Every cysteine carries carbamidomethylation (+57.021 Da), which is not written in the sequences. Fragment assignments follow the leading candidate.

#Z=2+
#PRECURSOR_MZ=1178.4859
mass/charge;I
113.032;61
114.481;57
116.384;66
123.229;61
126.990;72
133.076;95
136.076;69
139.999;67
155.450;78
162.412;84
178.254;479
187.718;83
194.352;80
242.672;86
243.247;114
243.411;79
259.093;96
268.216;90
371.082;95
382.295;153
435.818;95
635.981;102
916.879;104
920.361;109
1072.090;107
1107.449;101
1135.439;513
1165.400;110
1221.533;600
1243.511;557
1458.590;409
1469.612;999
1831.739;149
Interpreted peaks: 1221.533 -> y10, 1469.612 -> y12, 1135.439 -> b9, 1458.590 -> b12, 1831.739 -> b15, 1107.449 -> a9, 259.093 -> internal EE, 136.076 -> immonium Y
Likeliest peptide: IEEEEQEPEPPEPFEYIDD and a sodium ion in place of a proton (+21.982 Da), position not fixed by the fragments
Confidence: 0.40
Next best: none of these (0.60)

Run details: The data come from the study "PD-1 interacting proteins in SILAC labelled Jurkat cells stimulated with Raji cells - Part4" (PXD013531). The sample was prepared from Homo sapiens. Experimental condition: strain: Jurkat T cells with heavy-labelled Raji B cells; material: PD-1-OST affinity-purified complexes from cell lysate; extract: Strep-Tactin affinity purification. The peptides result from digestion with trypsin. Tandem mass spectra were obtained on Orbitrap Fusion Lumos. The software merged each recognised isotope cluster into one peak at charge 1.